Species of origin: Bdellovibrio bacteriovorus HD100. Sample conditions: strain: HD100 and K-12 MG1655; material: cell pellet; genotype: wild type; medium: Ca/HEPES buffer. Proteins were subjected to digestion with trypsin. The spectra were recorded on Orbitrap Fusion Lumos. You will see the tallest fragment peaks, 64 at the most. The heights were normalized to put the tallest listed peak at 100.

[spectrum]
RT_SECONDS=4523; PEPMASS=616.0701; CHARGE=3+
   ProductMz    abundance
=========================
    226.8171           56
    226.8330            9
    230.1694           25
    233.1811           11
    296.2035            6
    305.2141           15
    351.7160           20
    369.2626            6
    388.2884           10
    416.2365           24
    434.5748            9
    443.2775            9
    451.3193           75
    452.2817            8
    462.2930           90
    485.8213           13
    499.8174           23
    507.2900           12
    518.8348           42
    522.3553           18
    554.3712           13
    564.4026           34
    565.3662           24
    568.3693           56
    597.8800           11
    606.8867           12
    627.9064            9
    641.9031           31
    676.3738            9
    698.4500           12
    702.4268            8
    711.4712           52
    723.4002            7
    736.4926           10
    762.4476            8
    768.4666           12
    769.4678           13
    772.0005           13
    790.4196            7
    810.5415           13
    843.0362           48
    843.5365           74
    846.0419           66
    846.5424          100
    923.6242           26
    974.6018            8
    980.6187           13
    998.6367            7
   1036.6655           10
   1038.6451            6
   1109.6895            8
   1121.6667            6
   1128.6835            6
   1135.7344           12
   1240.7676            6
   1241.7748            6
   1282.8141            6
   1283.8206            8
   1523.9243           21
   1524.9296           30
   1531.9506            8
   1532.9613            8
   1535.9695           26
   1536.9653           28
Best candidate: (tmtpro)-K(tmtpro)ADLVFLK(tmtpro) (0.99)
Calculated monoisotopic mass: 1845.1909 Da; Taxon: Bdellovibrio bacteriovorus
Peak labels:
- 451.32: y1
- 564.40: y2
- 711.47: y3
- 810.54: y4
- 923.62: y5
- 1038.65: y6
- 1109.69: y7
- 369.26: b1++
- 462.29: b3++
- 1036.67: b4
- 518.83: b4++
- 1135.73: b5
- 568.37: b5++
- 641.90: b6++
- 698.45: b7++
- 305.21: intact tag